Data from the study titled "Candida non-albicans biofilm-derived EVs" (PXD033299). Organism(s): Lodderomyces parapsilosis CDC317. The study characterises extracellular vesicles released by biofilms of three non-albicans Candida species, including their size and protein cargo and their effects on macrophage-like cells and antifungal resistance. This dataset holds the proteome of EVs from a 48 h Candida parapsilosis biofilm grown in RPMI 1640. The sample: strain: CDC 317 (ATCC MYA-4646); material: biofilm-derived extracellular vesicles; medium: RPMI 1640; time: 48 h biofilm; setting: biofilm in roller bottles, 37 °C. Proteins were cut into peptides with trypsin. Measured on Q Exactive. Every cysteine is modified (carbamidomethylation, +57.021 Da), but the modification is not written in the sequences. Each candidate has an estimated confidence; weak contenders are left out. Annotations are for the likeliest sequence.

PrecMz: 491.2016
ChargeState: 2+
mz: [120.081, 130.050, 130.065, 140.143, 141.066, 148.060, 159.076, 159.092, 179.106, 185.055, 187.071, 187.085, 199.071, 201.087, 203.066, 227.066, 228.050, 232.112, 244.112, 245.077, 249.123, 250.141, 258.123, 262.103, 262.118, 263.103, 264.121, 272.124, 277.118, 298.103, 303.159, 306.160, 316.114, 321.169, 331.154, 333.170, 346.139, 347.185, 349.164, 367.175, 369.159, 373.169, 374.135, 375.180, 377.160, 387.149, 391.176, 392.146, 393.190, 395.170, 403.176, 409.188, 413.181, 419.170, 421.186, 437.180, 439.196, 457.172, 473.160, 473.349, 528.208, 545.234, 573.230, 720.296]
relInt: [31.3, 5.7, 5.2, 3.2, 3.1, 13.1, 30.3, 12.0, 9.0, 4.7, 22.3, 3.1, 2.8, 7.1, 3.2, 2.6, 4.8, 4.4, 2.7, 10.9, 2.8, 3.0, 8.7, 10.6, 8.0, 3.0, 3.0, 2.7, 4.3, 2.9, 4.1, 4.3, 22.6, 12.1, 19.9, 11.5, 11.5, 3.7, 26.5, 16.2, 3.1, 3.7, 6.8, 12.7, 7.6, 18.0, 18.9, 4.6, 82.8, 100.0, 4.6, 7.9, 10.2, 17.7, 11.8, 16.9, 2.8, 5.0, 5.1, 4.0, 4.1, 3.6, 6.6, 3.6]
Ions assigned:
  148.060 y1 +E
  262.103 y2 +N
  187.071 b2 +DA
  316.114 b3 +E
  387.149 b4 +A
  573.230 b5 +W
  720.296 b6 +F
  130.050 y1-H2O
  245.077 y2-NH3
  392.146 y3-NH3
  298.103 b3-H2O
  159.076 a2
  545.234 a5
  272.124 int AEA
  120.081 imm(F)
  159.092 imm(W)
Proposed peptide: DAEAWFNE 0.99
Mods: none | Elemental formula: C44H56N10O16 | Calculated mass: 980.3876 Da | Mass error: +1.1 ppm | Intensity explained: 28% | Cleavages seen: 6 of 7 | Protein: Keratin, type I cytoskeletal 10 (KRT10, P13645) | Position in protein: 335-342 | Species: Homo sapiens | Measured neutral mass: 980.389 Da | Specificity: one end was not made by the enzyme